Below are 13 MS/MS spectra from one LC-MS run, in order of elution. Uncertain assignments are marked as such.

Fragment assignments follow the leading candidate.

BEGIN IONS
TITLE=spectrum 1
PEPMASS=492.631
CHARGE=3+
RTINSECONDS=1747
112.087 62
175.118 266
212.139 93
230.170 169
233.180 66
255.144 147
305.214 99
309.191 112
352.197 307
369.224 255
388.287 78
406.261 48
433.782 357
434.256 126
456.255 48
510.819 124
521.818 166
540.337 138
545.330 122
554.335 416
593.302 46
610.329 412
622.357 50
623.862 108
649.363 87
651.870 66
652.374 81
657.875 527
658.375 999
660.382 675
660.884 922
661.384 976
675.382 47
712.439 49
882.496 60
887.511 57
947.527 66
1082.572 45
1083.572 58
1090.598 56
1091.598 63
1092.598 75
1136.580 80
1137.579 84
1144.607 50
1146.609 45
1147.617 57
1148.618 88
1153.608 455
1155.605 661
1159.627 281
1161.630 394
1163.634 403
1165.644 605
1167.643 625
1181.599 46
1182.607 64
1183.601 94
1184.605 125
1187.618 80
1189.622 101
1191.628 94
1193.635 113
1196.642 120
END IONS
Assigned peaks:
175.118 → y1 +R
369.224 → y3 +PP
456.255 → y4 +S
610.329 → y6 +PG
521.818 → y7^2 +K(tmtpro)
434.256 → b1 +(tmtpro)-E
433.782 → b2^2 +K(tmtpro)
510.819 → b4^2 +PG
554.335 → b5^2 +S
255.144 → y2-17
352.197 → y3-17
593.302 → y6-17
545.330 → b5-18^2
406.261 → a1
112.087 → R-17 immonium
305.214 → tag ion
Candidate: (tmtpro)-EK(tmtpro)PGSPPR
Match probability: 0.98
Modified residues: a TMTpro tag on the N-terminus and a TMTpro tag on K2 | Share of listed intensity explained: 22% | Taxon: Homo sapiens | Measured neutral mass: 1474.871 Da | Termini: one end was not made by the enzyme | Residues whose order the peaks leave open: P3-G4

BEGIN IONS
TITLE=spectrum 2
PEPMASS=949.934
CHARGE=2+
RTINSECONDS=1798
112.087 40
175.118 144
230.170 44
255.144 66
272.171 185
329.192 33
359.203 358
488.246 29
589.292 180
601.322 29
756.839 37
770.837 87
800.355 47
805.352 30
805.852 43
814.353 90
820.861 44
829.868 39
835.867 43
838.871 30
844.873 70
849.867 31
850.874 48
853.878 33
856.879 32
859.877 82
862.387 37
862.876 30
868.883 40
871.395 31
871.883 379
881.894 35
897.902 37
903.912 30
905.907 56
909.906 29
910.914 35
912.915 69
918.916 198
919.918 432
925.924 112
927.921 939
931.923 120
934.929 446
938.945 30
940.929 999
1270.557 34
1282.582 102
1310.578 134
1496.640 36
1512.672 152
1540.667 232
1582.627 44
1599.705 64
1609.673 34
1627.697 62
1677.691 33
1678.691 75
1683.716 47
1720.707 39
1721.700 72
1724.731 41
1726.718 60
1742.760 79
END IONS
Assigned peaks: no assignments
Candidate: unknown
Measured neutral mass: 1897.853 Da

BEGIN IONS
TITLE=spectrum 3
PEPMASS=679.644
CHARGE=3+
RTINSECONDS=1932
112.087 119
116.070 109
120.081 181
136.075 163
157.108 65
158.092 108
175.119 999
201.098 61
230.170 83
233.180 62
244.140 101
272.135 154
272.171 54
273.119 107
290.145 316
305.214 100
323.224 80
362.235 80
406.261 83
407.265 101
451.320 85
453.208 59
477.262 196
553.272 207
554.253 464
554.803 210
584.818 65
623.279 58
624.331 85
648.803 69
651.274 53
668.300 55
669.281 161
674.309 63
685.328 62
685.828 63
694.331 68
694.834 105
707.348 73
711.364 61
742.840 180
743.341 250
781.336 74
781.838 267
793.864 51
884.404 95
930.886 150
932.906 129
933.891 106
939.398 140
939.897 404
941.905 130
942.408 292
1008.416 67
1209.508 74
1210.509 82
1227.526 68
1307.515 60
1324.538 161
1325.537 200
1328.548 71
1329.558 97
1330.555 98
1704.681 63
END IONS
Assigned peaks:
175.119 → y1 +R
290.145 → y2 +N(deam)
453.208 → y3 +Y
554.253 → y4 +T
669.281 → y5 +N(deam)
362.235 → b1 +(tmtpro)-G
477.262 → b2 +D
624.331 → b3 +F
711.364 → b4 +S
157.108 → y1-18
158.092 → y1-17
272.135 → y2-18
273.119 → y2-17
651.274 → y5-18
112.087 → R-17 immonium
120.081 → F immonium
136.075 → Y immonium
305.214 → tag ion
Candidate: (tmtpro)-GDFSSANNRDN(deam)TYN(deam)R
Match probability: 0.70
Alternatives: (tmtpro)-GDFSSANN(deam)RDNTYN(deam)R [0.20]; (tmtpro)-GDFSSAN(deam)NRDNTYN(deam)R [0.05]
The peaks do not settle the modification site.
Taxon: Homo sapiens | Measured neutral mass: 2035.910 Da

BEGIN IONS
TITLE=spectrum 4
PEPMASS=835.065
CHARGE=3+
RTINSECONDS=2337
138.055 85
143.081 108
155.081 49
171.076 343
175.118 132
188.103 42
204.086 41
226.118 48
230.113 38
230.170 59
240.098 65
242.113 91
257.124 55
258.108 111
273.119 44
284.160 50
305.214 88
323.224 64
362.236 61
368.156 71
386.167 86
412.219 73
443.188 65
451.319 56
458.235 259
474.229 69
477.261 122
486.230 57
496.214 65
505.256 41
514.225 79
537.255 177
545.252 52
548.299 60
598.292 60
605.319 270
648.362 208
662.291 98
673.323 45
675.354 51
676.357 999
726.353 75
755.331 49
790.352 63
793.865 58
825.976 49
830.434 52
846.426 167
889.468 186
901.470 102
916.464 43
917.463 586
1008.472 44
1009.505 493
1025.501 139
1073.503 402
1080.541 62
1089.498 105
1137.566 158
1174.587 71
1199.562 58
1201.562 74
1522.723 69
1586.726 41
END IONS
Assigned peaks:
175.118 → y1 +R
474.229 → y4 +P(ox)GE
662.291 → y6 +GM
790.352 → y7 +Q
1073.503 → y10 +P(ox)GL
537.255 → y10^2
1201.562 → y12 +GA
1586.726 → y16
793.865 → y16^2
362.236 → b1 +(tmtpro)-G
477.261 → b2 +D
548.299 → b3 +A
605.319 → b4 +G
676.357 → b5 +A
846.426 → b7 +P(ox)G
917.463 → b8 +A
648.362 → a5
889.468 → a8
143.081 → int P(ox)G-28
171.076 → int P(ox)G
240.098 → int P(ox)GS-18
242.113 → int GAP(ox)
257.124 → int QGA
258.108 → int P(ox)GS
273.119 → int GSQ
284.160 → int P(ox)GL
386.167 → int P(ox)GSQ
412.219 → int P(ox)GLQ
443.188 → int P(ox)GSQG
514.225 → int P(ox)GSQGA
305.214 → tag ion
Candidate: (tmtpro)-GDAGAP(ox)GAP(ox)GSQGAP(ox)GLQGMP(ox)GER
Match probability: 0.40
Alternatives: (tmtpro)-GDAGAP(ox)GAP(ox)GSQGAP(ox)GLQGM(ox)PGER [0.35]
The peaks do not settle the modification site.
Measured neutral mass: 2502.173 Da

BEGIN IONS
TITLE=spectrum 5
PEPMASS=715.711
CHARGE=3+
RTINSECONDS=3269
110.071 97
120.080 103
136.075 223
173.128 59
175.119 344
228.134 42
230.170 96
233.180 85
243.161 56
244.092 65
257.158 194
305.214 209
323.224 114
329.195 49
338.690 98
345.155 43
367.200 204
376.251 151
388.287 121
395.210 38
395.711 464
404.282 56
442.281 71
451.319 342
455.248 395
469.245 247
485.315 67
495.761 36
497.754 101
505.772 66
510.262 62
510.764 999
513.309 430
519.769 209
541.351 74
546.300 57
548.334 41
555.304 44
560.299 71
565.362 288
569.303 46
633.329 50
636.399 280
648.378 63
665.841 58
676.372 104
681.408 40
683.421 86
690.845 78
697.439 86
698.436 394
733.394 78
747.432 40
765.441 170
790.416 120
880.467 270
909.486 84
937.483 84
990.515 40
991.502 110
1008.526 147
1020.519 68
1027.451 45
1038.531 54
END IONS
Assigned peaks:
451.319 → y1 +K(tmtpro)
565.362 → y2 +N
636.399 → y3 +A
765.441 → y4 +E
880.467 → y5 +N(deam)
1008.526 → y6 +Q
376.251 → b1 +(tmtpro)-A
513.309 → b2 +H
257.158 → b2^2
676.372 → b3 +Y
338.690 → b3^2
733.394 → b4 +G
367.200 → b4^2
790.416 → b5 +G
395.711 → b5^2
937.483 → b6 +F
469.245 → b6^2
1038.531 → b7 +T
519.769 → b7^2
569.303 → b8^2 +V
633.329 → b9^2 +Q
690.845 → b10^2 +N(deam)
548.334 → y2-17
747.432 → y4-18
990.515 → y6-18
991.502 → y6-17
495.761 → y6-18^2
1020.519 → b7-18
510.764 → b7-18^2
560.299 → b8-18^2
485.315 → a2
648.378 → a3
909.486 → a6
228.134 → int VQ
244.092 → int QN(deam)
110.071 → H immonium
120.080 → F immonium
136.075 → Y immonium
305.214 → tag ion
Candidate: (tmtpro)-AHYGGFTVQN(deam)EANK(tmtpro)
Match probability: 0.99
Modified residues: a TMTpro tag on the N-terminus, deamidation on N10 and a TMTpro tag on K14 | Share of listed intensity explained: 71% | Taxon: Homo sapiens | Measured neutral mass: 2144.111 Da | Residues whose order the peaks leave open: none

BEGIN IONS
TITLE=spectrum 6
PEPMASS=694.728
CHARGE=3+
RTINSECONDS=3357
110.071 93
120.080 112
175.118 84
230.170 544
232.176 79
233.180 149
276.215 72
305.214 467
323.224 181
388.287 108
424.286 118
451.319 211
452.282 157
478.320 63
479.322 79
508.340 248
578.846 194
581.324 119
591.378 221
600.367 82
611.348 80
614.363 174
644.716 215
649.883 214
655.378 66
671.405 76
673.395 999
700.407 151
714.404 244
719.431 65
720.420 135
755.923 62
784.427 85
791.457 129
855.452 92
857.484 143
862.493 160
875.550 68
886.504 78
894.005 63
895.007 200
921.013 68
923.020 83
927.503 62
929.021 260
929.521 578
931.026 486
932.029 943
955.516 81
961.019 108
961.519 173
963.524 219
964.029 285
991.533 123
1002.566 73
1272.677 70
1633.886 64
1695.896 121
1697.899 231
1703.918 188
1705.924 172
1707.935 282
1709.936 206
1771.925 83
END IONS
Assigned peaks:
451.319 → y1 +K(tmtpro)
508.340 → y2 +G
655.378 → y3 +M(ox)
855.452 → y5 +AE
452.282 → b1 +(tmtpro)-F
581.324 → b2 +E
578.846 → b4^2 +K(tmtpro)E(me)
614.363 → b5^2 +A
649.883 → b6^2 +A
714.404 → b7^2 +E
591.378 → y3-64
720.420 → y4-64
791.457 → y5-64
862.493 → y6-64
424.286 → a1
673.395 → p-64^3
120.080 → F immonium
305.214 → tag ion
Candidate: (tmtpro)-FEK(tmtpro)E(me)AAEM(ox)GK(tmtpro)
Match probability: 0.85
Modified residues: a TMTpro tag on the N-terminus, a TMTpro tag on K3, methylation on E4, oxidation on M8 and a TMTpro tag on K10 | Share of listed intensity explained: 34% | Measured neutral mass: 2081.162 Da | Residues whose order the peaks leave open: K3-E4

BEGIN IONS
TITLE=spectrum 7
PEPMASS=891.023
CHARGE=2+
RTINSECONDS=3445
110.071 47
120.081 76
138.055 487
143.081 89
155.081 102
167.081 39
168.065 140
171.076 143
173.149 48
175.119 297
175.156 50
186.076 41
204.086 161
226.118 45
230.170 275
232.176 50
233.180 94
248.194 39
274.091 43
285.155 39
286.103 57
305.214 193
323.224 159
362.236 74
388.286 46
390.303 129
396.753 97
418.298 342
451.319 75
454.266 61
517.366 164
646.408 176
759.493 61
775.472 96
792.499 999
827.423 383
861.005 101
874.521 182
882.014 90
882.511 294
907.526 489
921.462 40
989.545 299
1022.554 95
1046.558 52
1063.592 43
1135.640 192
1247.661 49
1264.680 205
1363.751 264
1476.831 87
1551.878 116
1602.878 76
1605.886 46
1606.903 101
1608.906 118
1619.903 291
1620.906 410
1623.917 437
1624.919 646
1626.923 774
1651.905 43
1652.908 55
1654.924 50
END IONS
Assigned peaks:
175.119 → y1 +R
792.499 → y4 +GK(tmtpro)Q
907.526 → y5 +N(deam)
454.266 → y5^2
1022.554 → y6 +D
1135.640 → y7 +I
1264.680 → y8 +E
1363.751 → y9 +V
418.298 → b1 +(tmtpro)-L
517.366 → b2 +V
646.408 → b3 +E
759.493 → b4 +I
874.521 → b5 +D
989.545 → b6 +N(deam)
1046.558 → b7 +G
775.472 → y4-17
1247.661 → y8-17
390.303 → a1
882.014 → p-18^2
882.511 → p-17^2
305.214 → tag ion
Candidate: (tmtpro)-LVEIDN(deam)GK(tmtpro)QR
Match probability: 0.99
Modified residues: a TMTpro tag on the N-terminus, deamidation on N6 and a TMTpro tag on K8 | Share of listed intensity explained: 43% | Taxon: Homo sapiens | Measured neutral mass: 1780.031 Da | Residues whose order the peaks leave open: K8-Q9

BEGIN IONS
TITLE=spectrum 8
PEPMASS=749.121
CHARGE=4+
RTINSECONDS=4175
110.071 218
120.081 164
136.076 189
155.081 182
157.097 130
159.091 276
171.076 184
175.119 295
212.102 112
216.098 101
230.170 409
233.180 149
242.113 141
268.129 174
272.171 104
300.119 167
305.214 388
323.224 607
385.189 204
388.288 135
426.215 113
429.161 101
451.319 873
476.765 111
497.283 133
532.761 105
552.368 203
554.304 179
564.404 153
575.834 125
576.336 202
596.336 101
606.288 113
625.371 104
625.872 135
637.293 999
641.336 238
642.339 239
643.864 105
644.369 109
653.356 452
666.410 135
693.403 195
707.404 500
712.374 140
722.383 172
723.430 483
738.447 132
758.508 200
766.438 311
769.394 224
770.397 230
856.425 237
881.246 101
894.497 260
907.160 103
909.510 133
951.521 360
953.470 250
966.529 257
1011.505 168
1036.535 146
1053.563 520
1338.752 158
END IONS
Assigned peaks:
175.119 → y1 +R
272.171 → y2 +P
497.283 → y5 +PAG
554.304 → y6 +G
641.336 → y7 +S
712.374 → y8 +A
769.394 → y9 +G
856.425 → y10 +S
953.470 → y11 +P
596.336 → b3 +(tmtpro)-GFS
653.356 → b4 +G
766.438 → b5 +L
894.497 → b6 +Q
951.521 → b7 +G
738.447 → a5
216.098 → int SGA
242.113 → int PGS
268.129 → int GPP(ox)
300.119 → int P(ox)GE
120.081 → F immonium
305.214 → tag ion
Candidate: (tmtpro)-GFSGLQGPP(ox)GPPGSP(ox)GEQGPSGASGPAGPR
Match probability: 0.10
Alternatives: (tmtpro)-GFSGLQGPPGPP(ox)GSP(ox)GEQGPSGASGPAGPR [0.10]; (tmtpro)-GFSGLQGPP(ox)GPP(ox)GSPGEQGPSGASGPAGPR [0.10]
The peaks do not settle the modification site.
Measured neutral mass: 2992.455 Da

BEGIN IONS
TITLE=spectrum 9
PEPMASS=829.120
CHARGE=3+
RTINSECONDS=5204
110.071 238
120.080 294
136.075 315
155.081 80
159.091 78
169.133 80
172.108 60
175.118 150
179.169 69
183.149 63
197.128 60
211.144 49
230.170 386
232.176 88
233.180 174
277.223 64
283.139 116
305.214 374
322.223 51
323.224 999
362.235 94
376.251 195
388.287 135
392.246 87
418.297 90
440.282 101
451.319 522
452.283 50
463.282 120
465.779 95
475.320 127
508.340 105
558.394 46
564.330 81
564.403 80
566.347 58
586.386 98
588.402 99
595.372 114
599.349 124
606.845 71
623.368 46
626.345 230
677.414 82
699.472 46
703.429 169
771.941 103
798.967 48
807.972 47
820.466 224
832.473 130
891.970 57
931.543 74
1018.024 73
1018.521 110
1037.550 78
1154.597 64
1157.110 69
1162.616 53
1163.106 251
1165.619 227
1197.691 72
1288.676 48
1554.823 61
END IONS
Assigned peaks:
451.319 → y1 +K(tmtpro)
566.347 → y2 +N(deam)
1197.691 → y7
599.349 → y7^2
1554.823 → y10 +NQD
891.970 → y12^2 +EV
362.235 → b1 +(tmtpro)-G
475.320 → b2 +L
588.402 → b3 +I
703.429 → b4 +D
832.473 → b5 +E
931.543 → b6 +V
1288.676 → b9 +NQD
1018.024 → b15^2
120.080 → F immonium
305.214 → tag ion
1018.521 → b15^2 M+1
Candidate: (tmtpro)-GLIDEVNQDFTNRIN(deam)K(tmtpro)
Match probability: 0.98
Modified residues: a TMTpro tag on the N-terminus, deamidation on N15 and a TMTpro tag on K16 | Share of listed intensity explained: 29% | Taxon: Homo sapiens | Measured neutral mass: 2484.338 Da | Residues whose order the peaks leave open: N7-D9, F10-I14

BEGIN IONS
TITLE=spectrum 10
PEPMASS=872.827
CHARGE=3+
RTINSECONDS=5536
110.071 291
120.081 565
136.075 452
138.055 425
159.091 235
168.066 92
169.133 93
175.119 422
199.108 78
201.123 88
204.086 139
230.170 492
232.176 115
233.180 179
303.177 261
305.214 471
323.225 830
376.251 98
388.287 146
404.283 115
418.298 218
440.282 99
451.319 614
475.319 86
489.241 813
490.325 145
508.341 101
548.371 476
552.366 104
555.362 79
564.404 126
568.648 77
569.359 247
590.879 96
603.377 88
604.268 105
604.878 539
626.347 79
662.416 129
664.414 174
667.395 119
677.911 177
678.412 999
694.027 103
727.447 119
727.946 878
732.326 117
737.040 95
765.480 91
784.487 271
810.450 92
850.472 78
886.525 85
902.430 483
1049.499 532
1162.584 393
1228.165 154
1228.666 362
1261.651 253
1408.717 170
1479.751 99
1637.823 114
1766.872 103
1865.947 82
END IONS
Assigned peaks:
175.119 → y1 +R
303.177 → y2 +Q
489.241 → y4 +GE
604.268 → y5 +D
732.326 → y6 +Q
902.430 → y8 +GI
1049.499 → y9 +F
1162.584 → y10 +I
1261.651 → y11 +V
1408.717 → y12 +F
1479.751 → y13 +A
1637.823 → y15 +GT
490.325 → b3^2 +(tmtpro)-K(tmtpro)VE(me)
569.359 → b5^2 +GT
604.878 → b6^2 +A
678.412 → b7^2 +F
727.946 → b8^2 +V
784.487 → b9^2 +I
886.525 → b11^2 +FG
120.081 → F immonium
305.214 → tag ion
Candidate: (tmtpro)-K(tmtpro)VE(me)GTAFVIFGIQDGEQR
Match probability: 0.85
Modified residues: a TMTpro tag on the N-terminus, a TMTpro tag on K1 and methylation on E3 | Share of listed intensity explained: 50% | Taxon: Homo sapiens | Measured neutral mass: 2615.459 Da | Residues whose order the peaks leave open: K1-E3, G4-T5, G15-E16

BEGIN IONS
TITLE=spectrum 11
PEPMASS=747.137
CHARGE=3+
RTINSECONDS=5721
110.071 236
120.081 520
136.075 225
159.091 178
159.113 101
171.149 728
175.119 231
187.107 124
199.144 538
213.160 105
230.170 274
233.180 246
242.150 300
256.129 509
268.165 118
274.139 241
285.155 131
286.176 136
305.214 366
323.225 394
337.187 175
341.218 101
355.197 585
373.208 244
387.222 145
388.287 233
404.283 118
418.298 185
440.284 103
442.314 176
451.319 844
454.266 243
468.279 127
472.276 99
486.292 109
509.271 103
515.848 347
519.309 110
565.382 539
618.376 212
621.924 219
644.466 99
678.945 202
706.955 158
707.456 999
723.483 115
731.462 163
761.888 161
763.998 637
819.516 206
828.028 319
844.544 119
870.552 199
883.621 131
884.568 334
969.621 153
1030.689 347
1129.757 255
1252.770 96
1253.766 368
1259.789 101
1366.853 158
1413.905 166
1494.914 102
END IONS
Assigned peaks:
451.319 → y1 +K(tmtpro)
883.621 → y2 +K(tmtpro)
442.314 → y2^2
1030.689 → y3 +F
515.848 → y3^2
1129.757 → y4 +V
565.382 → y4^2
621.924 → y5^2 +I
678.945 → y6^2 +N
1413.905 → y7 +G
707.456 → y7^2
763.998 → y8^2 +L
828.028 → y9^2 +Q
884.568 → y10^2 +L
199.144 → b2 +VV
286.176 → b3 +S
373.208 → b4 +S
472.276 → b5 +V
819.516 → y9-17^2
268.165 → b3-18
355.197 → b4-18
454.266 → b5-18
171.149 → a2
159.113 → int VS-28
187.107 → int VS
213.160 → int VL
242.150 → int LQ
256.129 → int VSS-18
274.139 → int VSS
285.155 → int LGN
341.218 → int VLQ
387.222 → int SSVL
120.081 → F immonium
305.214 → tag ion
Candidate: VVSSVLQLGNIVFK(tmtpro)K(tmtpro)
Match probability: 0.99
Modified residues: a TMTpro tag on K14 and a TMTpro tag on K15 | Share of listed intensity explained: 68% | Taxon: Homo sapiens | Measured neutral mass: 2238.389 Da | Residues whose order the peaks leave open: none

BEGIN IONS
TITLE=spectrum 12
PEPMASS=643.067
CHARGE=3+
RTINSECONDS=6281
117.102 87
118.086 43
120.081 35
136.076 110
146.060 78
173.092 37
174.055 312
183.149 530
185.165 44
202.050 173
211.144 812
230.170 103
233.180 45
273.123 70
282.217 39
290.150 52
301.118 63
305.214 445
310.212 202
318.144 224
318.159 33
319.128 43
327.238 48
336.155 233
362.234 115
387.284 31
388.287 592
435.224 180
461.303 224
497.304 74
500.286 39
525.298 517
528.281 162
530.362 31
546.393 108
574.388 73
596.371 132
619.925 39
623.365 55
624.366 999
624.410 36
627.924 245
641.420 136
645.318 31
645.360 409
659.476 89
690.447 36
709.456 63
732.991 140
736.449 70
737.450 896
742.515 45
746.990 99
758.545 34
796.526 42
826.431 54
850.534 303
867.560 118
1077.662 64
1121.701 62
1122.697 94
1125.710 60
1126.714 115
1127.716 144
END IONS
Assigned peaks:
118.086 → y1 +V
336.155 → y2 +W(diox)
435.224 → y3 +V
645.360 → y5 +PL
1077.662 → y6 +K(tmtpro)
362.234 → b1 +(tmtpro)-G
525.298 → b2 +Y
624.366 → b3 +V
737.450 → b4 +I
850.534 → b5 +I
690.447 → b7^2 +K(tmtpro)P
746.990 → b8^2 +L
796.526 → b9^2 +V
318.144 → y2-18
497.304 → a2
596.371 → a3
709.456 → a4
183.149 → int PL-28
211.144 → int PL
310.212 → int PLV
528.281 → int PLVW(diox)
530.362 → int K(tmtpro)P
546.393 → int IK(tmtpro)
659.476 → int IIK(tmtpro)
742.515 → int K(tmtpro)PLV
758.545 → int VIIK(tmtpro)
136.076 → Y immonium
305.214 → tag ion
Candidate: (tmtpro)-GYVIIK(tmtpro)PLVW(diox)V
Match probability: 0.90
Modified residues: a TMTpro tag on the N-terminus, a TMTpro tag on K6 and dioxidation on W10 | Share of listed intensity explained: 66% | Taxon: Homo sapiens | Measured neutral mass: 1926.179 Da | Residues whose order the peaks leave open: none

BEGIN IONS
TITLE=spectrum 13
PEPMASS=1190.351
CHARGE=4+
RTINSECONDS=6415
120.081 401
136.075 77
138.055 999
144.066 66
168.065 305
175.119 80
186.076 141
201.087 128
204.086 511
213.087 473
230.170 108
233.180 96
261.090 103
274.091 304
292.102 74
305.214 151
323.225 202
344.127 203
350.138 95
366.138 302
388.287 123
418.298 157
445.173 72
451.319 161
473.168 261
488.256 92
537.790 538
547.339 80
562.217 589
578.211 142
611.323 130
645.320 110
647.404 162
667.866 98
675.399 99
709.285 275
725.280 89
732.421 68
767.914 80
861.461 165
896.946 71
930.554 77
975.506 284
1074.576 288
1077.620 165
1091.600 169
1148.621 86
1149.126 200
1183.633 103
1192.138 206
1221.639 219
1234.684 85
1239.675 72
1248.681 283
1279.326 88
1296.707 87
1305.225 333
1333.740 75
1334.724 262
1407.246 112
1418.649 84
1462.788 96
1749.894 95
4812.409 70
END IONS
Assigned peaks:
350.138 → y3 +MEA
562.217 → y5 +PD
709.285 → y6 +F
418.298 → b1 +(tmtpro)-L
547.339 → b2 +E
675.399 → b3 +Q
732.421 → b4 +G
861.461 → b5 +E
975.506 → b6 +N
1074.576 → b7 +V
1221.639 → b8 +F
1334.724 → b9 +L
1462.788 → b10 +Q
1749.894 → b13 +ATD
1091.600 → b14^2 +K(tmtpro)
1148.621 → b15^2 +N
1192.138 → b16^2 +S
1248.681 → b17^2 +L
1305.225 → b18^2 +L
1333.740 → b19^2 +G
1407.246 → b20^2 +M(ox)
201.087 → y2-18
1183.633 → b16-17^2
1239.675 → b17-18^2
1296.707 → b18-17^2
647.404 → a3
213.087 → int PD
261.090 → int ME
344.127 → int PDM
473.168 → int PDME
120.081 → F immonium
305.214 → tag ion
1149.126 → b15^2 M+1
Candidate: (tmtpro)-LEQGENVFLQATDK(tmtpro)NSLLGM(ox)EGANSIFSGFLLFPDMEA with an M+1 precursor
Match probability: 0.65
Alternatives: (tmtpro)-LEQGENVFLQATDK(tmtpro)NSLLGM(ox)EGAN(deam)SIFSGFLLFPDMEA [0.30]
Either deamidation, or the instrument picked a heavier isotope.
Taxon: Homo sapiens | Measured neutral mass: 4757.375 Da (M+1 peak)

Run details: This sample is of Homo sapiens origin. Enzymatic digestion was performed using trypsin. Spectra were recorded on Orbitrap Exploris 480 using HCD fragmentation.